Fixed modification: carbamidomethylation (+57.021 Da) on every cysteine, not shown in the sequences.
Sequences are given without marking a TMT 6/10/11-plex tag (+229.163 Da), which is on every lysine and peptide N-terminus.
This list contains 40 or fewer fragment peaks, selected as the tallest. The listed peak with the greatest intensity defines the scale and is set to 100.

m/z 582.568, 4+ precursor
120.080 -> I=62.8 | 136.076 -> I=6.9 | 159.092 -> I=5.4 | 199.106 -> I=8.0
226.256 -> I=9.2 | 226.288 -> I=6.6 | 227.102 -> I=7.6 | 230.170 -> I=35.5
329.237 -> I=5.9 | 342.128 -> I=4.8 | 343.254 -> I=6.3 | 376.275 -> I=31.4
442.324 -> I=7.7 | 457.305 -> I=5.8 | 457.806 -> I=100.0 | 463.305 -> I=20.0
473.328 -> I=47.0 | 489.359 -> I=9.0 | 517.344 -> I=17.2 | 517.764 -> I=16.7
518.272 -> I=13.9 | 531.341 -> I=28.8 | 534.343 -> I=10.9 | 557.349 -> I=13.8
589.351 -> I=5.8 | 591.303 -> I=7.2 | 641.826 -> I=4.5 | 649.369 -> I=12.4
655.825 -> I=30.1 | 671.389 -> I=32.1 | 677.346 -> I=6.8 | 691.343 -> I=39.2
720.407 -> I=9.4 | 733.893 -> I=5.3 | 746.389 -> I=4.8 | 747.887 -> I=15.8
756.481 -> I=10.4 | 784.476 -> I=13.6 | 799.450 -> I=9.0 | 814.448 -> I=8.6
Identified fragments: 376.275 is y1 +K | 463.305 is y2 +S | 534.343 is y3 +A | 649.369 is y4 +D | 720.407 is y5 +A | 517.764 is b5++ | 591.303 is b6++ +F | 655.825 is b7++ +E | 691.343 is b8++ +A | 747.887 is b9++ +L | 120.080 is F immonium | 230.170 is intact tag
Candidates, best first:
#1 GDCKDFEALLADASK (prob. 0.99)
Modified residues: only the fixed ones | Matched intensity: 42% | Bonds covered: 10 of 14 | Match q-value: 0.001 | Protein: Protein mono-ADP-ribosyltransferase PARP16 (PARP16, Q8N5Y8) | Species: Homo sapiens | Neutral mass: 2326.243 Da | Order not shown by the fragments: G1-D5

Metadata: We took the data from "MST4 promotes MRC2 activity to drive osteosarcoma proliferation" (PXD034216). Source species: Homo sapiens. Experimental condition: strain: SaOS-2; material: osteosarcoma cells; tmt mix: MST4 overexpression and empty vector control, three replicates each. The proteins had been digested by trypsin. Mass spectrometer Orbitrap Fusion, fragmentation HCD.